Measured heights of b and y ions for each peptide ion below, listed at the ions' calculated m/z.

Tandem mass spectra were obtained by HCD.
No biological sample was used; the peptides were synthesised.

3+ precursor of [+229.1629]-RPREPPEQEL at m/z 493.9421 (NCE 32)
<132.102, 45.3> "y1"
<261.145, 4.7> "y2"
<320.216, 45.3> "b3^2"
<384.738, 48.4> "b4^2"
<386.271, 6.2> "b1"
<433.264, 4.7> "b5^2"
<546.312, 100.0> "b7^2"
<610.341, 79.6> "b8^2"
<674.862, 75.0> "b9^2"
<712.351, 31.2> "y6"
<768.468, 4.7> "b4"

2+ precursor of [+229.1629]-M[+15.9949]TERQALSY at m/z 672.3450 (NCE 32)
<182.081, 26.0> "y1"
<269.113, 66.0> "y2"
<377.206, 12.0> "b1"
<382.197, 18.0> "y3"
<446.231, 10.0> "b5^2"
<478.253, 4.0> "b2"
<481.750, 15.0> "b6^2"
<538.292, 34.0> "b7^2"
<581.293, 5.0> "y5"
<581.808, 30.0> "b8^2"
<607.296, 19.0> "b3"
<737.394, 36.0> "y6"
<866.437, 100.0> "y7"
<891.456, 4.0> "b5"
<962.493, 5.0> "b6"
<967.484, 42.0> "y8"
<1075.577, 4.0> "b7"

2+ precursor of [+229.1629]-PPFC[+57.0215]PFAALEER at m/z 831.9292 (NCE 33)
<175.119, 79.0> "y1"
<304.162, 100.0> "y2"
<327.223, 12.0> "b1"
<433.204, 4.0> "y3"
<546.288, 7.0> "y4"
<571.344, 16.0> "b3"
<617.325, 6.0> "y5"
<688.362, 6.0> "y6"
<731.375, 44.0> "b4"
<835.431, 3.0> "y7"
<932.484, 28.0> "y8"
<975.496, 8.0> "b6"
<1046.533, 14.0> "b7"
<1092.514, 9.0> "y9"
<1117.570, 18.0> "b8"
<1230.654, 8.0> "b9"
<1239.583, 3.0> "y10"
<1336.635, 36.0> "y11"
<1359.697, 14.0> "b10"
<1488.740, 9.0> "b11"

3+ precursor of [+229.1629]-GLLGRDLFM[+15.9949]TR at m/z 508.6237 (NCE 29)
<175.119, 33.3> "y1"
<363.745, 66.7> "b5^2"
<421.258, 100.0> "b6^2"
<551.335, 33.3> "b8^2"
<570.270, 33.3> "y4"
<624.852, 33.3> "b9^2"
<675.376, 33.3> "b10^2"
<683.354, 33.3> "y5"

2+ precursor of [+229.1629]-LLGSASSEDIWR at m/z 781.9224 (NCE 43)
<175.119, 89.0> "y1"
<343.254, 86.0> "b1"
<361.198, 21.0> "y2"
<456.338, 29.0> "b2"
<474.282, 100.0> "y3"
<513.360, 19.0> "b3"
<589.309, 20.0> "y4"
<600.392, 26.0> "b4"
<671.429, 21.0> "b5"
<758.461, 15.0> "b6"
<805.384, 4.0> "y6"
<845.493, 7.0> "b7"
<892.416, 6.0> "y7"
<963.453, 6.0> "y8"
<974.536, 7.0> "b8"
<1050.485, 4.0> "y9"
<1089.562, 42.0> "b9"
<1107.506, 18.0> "y10"
<1220.591, 18.0> "y11"

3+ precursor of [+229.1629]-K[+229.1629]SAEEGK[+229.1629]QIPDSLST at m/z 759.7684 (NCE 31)
<120.066, 6.2> "y1"
<207.098, 16.3> "y2"
<294.218, 2.5> "b1^2"
<337.734, 2.5> "b2^2"
<373.252, 5.0> "b3^2"
<437.774, 11.3> "b4^2"
<502.295, 12.5> "b5^2"
<530.806, 2.5> "b6^2"
<587.428, 2.5> "b1"
<619.293, 30.0> "y6"
<709.435, 15.0> "b7^2"
<732.377, 3.8> "y7"
<773.464, 68.7> "b8^2"
<830.006, 100.0> "b9^2"
<874.540, 2.5> "b4"
<936.046, 17.5> "b11^2"
<979.562, 21.3> "b12^2"
<1003.582, 2.5> "b5"
<1036.104, 11.3> "b13^2"
<1060.604, 12.5> "b6"
<1274.715, 1.3> "y10"

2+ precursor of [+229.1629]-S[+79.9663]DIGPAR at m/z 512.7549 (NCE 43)
<175.119, 100.0> "y1"
<246.156, 4.0> "y2"
<343.209, 6.0> "y3"
<397.169, 3.0> "b1"
<400.230, 22.0> "y4"
<512.195, 12.0> "b2"
<513.314, 92.0> "y5"
<628.341, 7.0> "y6"
<682.301, 13.0> "b4"

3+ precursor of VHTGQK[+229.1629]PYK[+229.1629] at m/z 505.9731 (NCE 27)
<237.135, 39.0> "b2"
<338.182, 7.0> "b3"
<376.276, 3.0> "y1"
<440.764, 22.0> "b6^2"
<497.328, 9.0> "y4^2"
<561.358, 5.0> "y5^2"
<589.869, 27.0> "y6^2"
<636.392, 20.0> "y3"
<640.392, 100.0> "y7^2"

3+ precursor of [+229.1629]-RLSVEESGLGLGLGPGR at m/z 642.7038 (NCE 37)
<165.100, 1.0> "y3^2"
<175.119, 19.0> "y1"
<193.639, 5.0> "b1^2"
<232.140, 2.0> "y2"
<250.181, 2.0> "b2^2"
<293.697, 7.0> "b3^2"
<329.193, 13.0> "y3"
<386.215, 47.0> "y4"
<407.753, 37.0> "b5^2"
<472.274, 40.0> "b6^2"
<499.299, 18.0> "y5"
<515.790, 26.0> "b7^2"
<544.301, 71.0> "b8^2"
<556.320, 95.0> "y6"
<586.387, 3.0> "b3"
<600.843, 32.0> "b9^2"
<629.354, 75.0> "b10^2"
<669.404, 27.0> "y7"
<685.456, 3.0> "b4"
<685.896, 17.0> "b11^2"
<714.406, 39.0> "b12^2"
<726.426, 100.0> "y8"
<770.948, 7.0> "b13^2"
<799.459, 9.0> "b14^2"
<814.498, 10.0> "b5"
<839.510, 14.0> "y9"
<876.496, 5.0> "b16^2"
<896.531, 22.0> "y10"
<943.541, 8.0> "b6"
<983.563, 25.0> "y11"
<1030.573, 3.0> "b7"
<1087.594, 27.0> "b8"
<1112.606, 10.0> "y12"
<1200.679, 4.0> "b9"
<1241.648, 5.0> "y13"
<1257.700, 15.0> "b10"
<1340.717, 1.0> "y14"
<1427.806, 5.0> "b12"

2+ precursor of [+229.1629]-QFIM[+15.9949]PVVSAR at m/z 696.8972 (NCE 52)
<175.119, 53.0> "y1"
<246.156, 15.0> "y2"
<333.188, 8.0> "y3"
<358.229, 100.0> "b1"
<432.257, 6.0> "y4"
<505.297, 55.0> "b2"
<531.325, 2.0> "y5"
<618.381, 23.0> "b3"
<628.378, 9.0> "y6"
<765.417, 1.0> "b4"

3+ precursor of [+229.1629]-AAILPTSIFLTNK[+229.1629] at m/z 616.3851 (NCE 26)
<296.187, 3.0> "y3^2"
<352.729, 6.0> "y4^2"
<376.276, 24.0> "y1"
<426.263, 7.0> "y5^2"
<482.805, 1.0> "y6^2"
<485.328, 7.0> "b3"
<490.319, 78.0> "y2"
<591.366, 100.0> "y3"
<598.413, 42.0> "b4"
<625.371, 2.0> "y9^2"
<704.450, 43.0> "y4"
<796.513, 7.0> "b6"
<851.519, 31.0> "y5"
<883.545, 26.0> "b7"
<964.603, 2.0> "y6"
<996.629, 25.0> "b8"
<1143.698, 11.0> "b9"

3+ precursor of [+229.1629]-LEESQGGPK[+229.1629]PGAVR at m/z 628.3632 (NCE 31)
<175.119, 73.0> "y1"
<274.187, 3.0> "y2"
<343.254, 20.0> "b1"
<345.224, 2.0> "y3"
<402.246, 2.0> "y4"
<472.297, 18.0> "b2"
<477.308, 18.0> "y7^2"
<499.299, 32.0> "y5"
<505.819, 16.0> "y8^2"
<534.330, 24.0> "y9^2"
<598.359, 9.0> "y10^2"
<601.339, 36.0> "b3"
<641.875, 51.0> "y11^2"
<688.371, 10.0> "b4"
<692.895, 100.0> "b9^2"
<706.396, 29.0> "y12^2"
<769.933, 7.0> "b11^2"
<770.918, 42.0> "y13^2"
<805.451, 40.0> "b12^2"
<816.430, 12.0> "b5"
<854.985, 75.0> "b13^2"
<930.473, 11.0> "b7"
<953.609, 5.0> "y7"
<1010.631, 3.0> "y8"